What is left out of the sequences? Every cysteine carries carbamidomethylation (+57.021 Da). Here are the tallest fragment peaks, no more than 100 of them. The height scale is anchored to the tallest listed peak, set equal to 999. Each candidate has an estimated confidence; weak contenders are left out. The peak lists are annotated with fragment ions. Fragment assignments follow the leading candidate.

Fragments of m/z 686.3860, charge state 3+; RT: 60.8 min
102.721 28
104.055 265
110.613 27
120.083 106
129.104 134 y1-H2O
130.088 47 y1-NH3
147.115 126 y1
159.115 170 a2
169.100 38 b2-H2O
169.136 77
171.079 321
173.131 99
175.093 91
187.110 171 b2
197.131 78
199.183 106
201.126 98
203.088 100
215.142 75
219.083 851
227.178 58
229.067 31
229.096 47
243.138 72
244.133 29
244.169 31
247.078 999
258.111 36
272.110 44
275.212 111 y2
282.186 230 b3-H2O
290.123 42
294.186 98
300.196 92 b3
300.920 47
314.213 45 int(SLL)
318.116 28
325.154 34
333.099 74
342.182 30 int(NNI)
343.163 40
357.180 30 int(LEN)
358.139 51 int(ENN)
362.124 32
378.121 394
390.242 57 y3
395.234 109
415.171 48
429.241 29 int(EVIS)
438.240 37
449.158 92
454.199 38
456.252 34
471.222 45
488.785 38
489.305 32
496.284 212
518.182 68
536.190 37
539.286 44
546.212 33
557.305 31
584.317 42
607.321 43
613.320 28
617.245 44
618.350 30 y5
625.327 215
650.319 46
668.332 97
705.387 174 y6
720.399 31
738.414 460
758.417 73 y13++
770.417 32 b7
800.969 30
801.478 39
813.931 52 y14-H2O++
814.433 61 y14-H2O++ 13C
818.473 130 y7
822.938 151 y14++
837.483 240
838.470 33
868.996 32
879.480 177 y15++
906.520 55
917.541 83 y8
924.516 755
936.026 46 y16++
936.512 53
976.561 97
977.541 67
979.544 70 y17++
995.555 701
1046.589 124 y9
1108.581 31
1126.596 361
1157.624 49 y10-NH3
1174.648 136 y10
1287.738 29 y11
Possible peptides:
1. VSLLENNIQEVISEVDKK: very strong, 99%
Modifications: none | Monoisotopic mass: 2056.1052 Da | Order taken from the database: E14-V15

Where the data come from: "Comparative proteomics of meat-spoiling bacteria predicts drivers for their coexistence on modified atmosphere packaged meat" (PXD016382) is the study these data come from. Sample conditions: material: bacterial cells; medium: meat simulation medium; time: exponential growth phase. The sample was digested using trypsin. Fragmentation: HCD; instrument: Q Exactive HF-X.